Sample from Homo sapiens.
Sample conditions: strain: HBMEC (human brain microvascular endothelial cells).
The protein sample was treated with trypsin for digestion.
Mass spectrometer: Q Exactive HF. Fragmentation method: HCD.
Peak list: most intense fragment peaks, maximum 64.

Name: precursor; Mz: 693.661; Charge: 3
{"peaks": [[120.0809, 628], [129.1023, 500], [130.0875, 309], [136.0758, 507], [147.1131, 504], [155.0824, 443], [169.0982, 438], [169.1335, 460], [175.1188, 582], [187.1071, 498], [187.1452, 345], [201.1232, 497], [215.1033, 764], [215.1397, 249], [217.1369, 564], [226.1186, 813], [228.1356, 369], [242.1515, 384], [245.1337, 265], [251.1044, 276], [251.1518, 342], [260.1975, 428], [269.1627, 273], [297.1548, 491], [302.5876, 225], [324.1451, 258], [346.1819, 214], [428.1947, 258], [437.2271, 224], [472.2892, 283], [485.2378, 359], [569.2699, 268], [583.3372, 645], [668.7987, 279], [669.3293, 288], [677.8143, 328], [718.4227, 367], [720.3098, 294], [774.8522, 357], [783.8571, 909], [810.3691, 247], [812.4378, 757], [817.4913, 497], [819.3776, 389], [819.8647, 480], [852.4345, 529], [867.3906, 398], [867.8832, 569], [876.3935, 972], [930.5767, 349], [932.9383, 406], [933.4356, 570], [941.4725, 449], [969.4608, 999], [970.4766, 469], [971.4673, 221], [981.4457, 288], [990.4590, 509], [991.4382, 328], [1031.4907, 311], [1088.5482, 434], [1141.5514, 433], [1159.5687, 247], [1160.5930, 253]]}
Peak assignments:
| m/z | ion |
|---|---|
| 129.1023 | y1-H2O |
| 130.0875 | y1-NH3 |
| 147.1131 | y1 |
| 187.1071 | a2 |
| 215.1033 | b2 |
| 260.1975 | y2 |
| 437.2271 | int. WHL |
| 583.3372 | y4 |
| 677.8143 | y11^2 |
| 774.8522 | y13-H2O^2 |
| 783.8571 | y13^2 |
| 810.3691 | y14-H2O^2 |
| 819.3776 | y14^2 |
| 852.4345 | y7 |
| 867.3906 | y15-H2O^2 |
| 867.8832 | y15-NH3^2 |
| 876.3935 | y15^2 |
| 932.9383 | y16^2 |
| 933.4356 | y16^2 M+1 |
| 981.4457 | y17-H2O^2 |
| 990.4590 | y17^2 |
Likeliest peptide: VDINAPDVEVHGPDWHLK, carrying a calcium ion in place of two protons (+37.947 Da) at an undetermined site (strong)
Species: Homo sapiens
Observed mass: 2077.961 Da